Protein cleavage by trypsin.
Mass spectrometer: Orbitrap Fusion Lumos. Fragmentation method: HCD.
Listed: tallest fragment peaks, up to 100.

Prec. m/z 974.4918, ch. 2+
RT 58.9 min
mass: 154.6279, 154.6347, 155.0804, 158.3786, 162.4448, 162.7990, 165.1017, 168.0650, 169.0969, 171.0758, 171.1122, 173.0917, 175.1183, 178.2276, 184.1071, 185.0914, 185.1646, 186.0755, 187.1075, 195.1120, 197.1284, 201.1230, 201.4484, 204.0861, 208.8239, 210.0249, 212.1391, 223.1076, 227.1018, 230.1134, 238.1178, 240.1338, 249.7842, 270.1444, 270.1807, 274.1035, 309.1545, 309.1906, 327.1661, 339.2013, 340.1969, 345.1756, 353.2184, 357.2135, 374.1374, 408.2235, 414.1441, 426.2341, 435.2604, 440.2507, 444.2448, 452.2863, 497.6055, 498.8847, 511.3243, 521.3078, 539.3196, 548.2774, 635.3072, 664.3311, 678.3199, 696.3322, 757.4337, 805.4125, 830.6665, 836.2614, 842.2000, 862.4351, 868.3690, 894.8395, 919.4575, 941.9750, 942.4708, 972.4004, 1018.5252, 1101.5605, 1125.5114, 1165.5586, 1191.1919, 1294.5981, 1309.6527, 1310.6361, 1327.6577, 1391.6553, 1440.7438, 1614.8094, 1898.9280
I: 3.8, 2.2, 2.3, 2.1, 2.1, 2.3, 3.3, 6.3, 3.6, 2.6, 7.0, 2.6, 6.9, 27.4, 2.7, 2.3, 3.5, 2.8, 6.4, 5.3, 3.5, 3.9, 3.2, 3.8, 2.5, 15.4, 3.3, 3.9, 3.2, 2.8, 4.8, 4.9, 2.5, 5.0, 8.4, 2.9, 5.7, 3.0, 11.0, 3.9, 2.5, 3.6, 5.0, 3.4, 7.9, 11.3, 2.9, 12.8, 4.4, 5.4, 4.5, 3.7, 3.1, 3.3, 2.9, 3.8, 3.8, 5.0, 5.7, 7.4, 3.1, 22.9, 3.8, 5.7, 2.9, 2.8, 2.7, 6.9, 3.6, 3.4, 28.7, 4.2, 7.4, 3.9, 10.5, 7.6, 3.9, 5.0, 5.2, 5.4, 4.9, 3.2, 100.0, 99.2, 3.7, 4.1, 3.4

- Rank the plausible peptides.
  GIVSSIPEM[Oxidation]VGGGLSSTNAR (confident, 99%)

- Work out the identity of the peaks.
  1327.6577 y14-CH4SO, 1391.6553 y14, 919.4575 y10, 696.3322 y14++, 426.2341 b5-H2O, 1018.5252 y11, 270.1807 b3, 374.1374 internal PEM[Oxidation], 1101.5605 y12-CH4SO, 664.3311 y14-CH4SO++, 171.1122 b2, 862.4351 y9, 175.1183 y1, 635.3072 y6, 805.4125 y8, 1294.5981 y13, 1165.5586 y12, 548.2774 y5, 444.2448 b5, 1614.8094 y17-CH4SO, 339.2013 b4-H2O, 539.3196 b6-H2O, 1440.7438 y15-CH4SO, 345.1756 internal GLSS, 357.2135 b4

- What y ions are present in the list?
  y1, y5, y6, y8, y9, y10, y11, y12, y13 and y14.

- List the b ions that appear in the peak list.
  b2, b3, b4 and b5.

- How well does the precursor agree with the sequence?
  Theoretical m/z = 974.4938, thus error = -2.1 ppm.